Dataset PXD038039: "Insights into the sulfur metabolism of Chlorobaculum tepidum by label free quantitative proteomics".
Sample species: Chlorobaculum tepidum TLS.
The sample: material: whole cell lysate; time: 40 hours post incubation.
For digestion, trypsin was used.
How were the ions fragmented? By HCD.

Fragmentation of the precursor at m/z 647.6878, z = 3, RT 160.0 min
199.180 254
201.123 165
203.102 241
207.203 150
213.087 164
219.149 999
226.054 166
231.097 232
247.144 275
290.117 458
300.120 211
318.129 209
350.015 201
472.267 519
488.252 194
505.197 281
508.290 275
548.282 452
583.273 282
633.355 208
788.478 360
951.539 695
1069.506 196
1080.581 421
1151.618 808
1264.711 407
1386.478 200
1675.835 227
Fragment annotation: 201.123 -> internal-SL, 203.102 -> internal-TE-CO, 213.087 -> internal-TE-H2O, 219.149 -> a2+, 231.097 -> internal-TE, 247.144 -> b2+, 300.120 -> internal-TES-H2O, 318.129 -> internal-TES, 472.267 -> y3-H2O+, 788.478 -> y6+, 951.539 -> y7+, 1080.581 -> y8+, 1151.618 -> y9+, 1264.711 -> y10+
First choice: VFTESLLAEYGIKW[Oxidation]IR
Conf.: less likely, 35%